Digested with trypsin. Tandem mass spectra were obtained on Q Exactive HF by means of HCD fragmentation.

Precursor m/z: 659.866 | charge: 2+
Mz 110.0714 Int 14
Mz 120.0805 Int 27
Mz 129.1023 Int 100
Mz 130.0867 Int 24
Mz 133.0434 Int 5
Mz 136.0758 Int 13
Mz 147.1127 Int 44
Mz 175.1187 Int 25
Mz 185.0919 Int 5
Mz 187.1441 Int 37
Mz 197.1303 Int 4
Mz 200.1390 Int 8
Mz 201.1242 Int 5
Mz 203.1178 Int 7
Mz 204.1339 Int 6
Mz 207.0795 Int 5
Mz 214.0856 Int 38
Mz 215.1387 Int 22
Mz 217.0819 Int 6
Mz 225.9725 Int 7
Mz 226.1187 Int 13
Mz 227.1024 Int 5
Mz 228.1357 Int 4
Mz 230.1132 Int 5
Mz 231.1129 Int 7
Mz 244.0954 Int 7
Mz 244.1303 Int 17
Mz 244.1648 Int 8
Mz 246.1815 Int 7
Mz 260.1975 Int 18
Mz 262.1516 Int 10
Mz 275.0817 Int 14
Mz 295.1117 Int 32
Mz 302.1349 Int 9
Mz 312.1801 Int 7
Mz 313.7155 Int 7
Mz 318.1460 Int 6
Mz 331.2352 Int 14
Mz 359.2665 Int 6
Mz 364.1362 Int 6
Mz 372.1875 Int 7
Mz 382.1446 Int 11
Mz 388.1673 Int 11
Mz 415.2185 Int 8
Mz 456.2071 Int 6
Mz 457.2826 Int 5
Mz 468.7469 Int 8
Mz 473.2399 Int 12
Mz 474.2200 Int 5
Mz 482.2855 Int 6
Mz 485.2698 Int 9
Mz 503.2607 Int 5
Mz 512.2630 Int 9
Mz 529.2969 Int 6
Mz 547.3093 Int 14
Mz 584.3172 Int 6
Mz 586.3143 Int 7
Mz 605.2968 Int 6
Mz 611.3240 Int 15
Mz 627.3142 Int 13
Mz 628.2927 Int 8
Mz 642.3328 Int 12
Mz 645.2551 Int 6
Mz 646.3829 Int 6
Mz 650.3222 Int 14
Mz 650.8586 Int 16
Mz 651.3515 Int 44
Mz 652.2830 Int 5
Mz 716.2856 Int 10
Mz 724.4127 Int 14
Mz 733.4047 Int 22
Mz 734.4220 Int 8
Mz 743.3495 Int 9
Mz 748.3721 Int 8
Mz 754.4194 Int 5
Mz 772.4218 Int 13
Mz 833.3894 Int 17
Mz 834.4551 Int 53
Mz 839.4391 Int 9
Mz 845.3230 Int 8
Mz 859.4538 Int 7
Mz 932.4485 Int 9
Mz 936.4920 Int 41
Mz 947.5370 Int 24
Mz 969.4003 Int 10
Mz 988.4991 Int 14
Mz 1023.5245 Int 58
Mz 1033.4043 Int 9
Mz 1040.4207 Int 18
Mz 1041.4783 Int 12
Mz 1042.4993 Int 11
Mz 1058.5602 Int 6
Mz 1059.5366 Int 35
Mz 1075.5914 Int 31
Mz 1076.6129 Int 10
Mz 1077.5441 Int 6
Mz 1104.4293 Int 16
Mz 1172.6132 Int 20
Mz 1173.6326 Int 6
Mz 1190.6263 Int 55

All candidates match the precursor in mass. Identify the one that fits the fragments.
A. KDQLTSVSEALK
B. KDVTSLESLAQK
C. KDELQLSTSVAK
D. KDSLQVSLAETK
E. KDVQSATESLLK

Choice A, KDQLTSVSEALK. Matched ions (b and y): 19 for A, 5 for B, 5 for C, 5 for D and 7 for E.

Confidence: 99%
Ions assigned: 129.1023 (y1-H2O+); 130.0867 (y1-NH3+); 147.1127 (y1+); 226.1187 (b2-H2O+); 227.1024 (b2-NH3+); 244.1303 (b2+); 260.1975 (y2+); 331.2352 (y3+); 372.1875 (b3+); 485.2698 (b4+); 529.2969 (y5-H2O+); 547.3093 (y5+); 586.3143 (b5+); 646.3829 (y6+); 650.8586 (precursor-H2O++); 651.3515 (precursor-NH3++); 733.4047 (y7+); 754.4194 (b7-H2O+); 772.4218 (b7+); 834.4551 (y8+); 859.4538 (b8+); 947.5370 (y9+); 988.4991 (b9+); 1042.4993 (b10-NH3+); 1058.5602 (y10-NH3+); 1059.5366 (b10+); 1075.5914 (y10+); 1172.6132 (b11+); 1190.6263 (y11+)